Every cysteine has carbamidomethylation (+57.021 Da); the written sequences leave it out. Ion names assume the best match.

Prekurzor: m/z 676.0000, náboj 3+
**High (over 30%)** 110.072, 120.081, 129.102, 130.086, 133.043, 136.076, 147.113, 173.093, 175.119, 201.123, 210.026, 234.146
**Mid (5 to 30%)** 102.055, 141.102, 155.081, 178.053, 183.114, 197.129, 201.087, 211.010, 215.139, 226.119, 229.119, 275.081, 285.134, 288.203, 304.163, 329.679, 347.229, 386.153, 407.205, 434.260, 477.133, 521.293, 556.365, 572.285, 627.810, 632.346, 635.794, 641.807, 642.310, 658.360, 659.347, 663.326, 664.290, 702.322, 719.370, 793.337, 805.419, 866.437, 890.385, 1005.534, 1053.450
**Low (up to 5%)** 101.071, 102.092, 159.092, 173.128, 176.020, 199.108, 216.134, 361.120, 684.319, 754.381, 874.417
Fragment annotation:
147.113  y1
234.146  y2
347.229  y3
434.260  y4
521.293  y5
658.360  y6
329.679  y6(2+)
805.419  y7
1005.534  y9
201.087  b2
361.120  b3
702.322  b6
874.417  b8
129.102  y1-H2O
130.086  y1-NH3
216.134  y2-H2O
684.319  b6-H2O
173.093  a2
102.055  imm(E)
110.072  imm(H)
120.081  imm(F)
133.043  imm(C(cam))
Suggested sequence: AECNKVTAM(+15.99)SLFHSSLSK
Certainty: strong
Chemical formula: C85H140N24O29S2; Monoisotopic mass: 2024.9659 Da; Mass error: +6.0 ppm; Matched intensity: 48%; Source protein: Dynein axonemal heavy chain 1 (DNAH1, Q9P2D7); Protein positions: 518-535; Protein's organism: Homo sapiens

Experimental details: Material from Homo sapiens was analysed. Conditions of this sample: material: ejaculated spermatozoa. Digest: trypsin. Fragmentation used: HCD.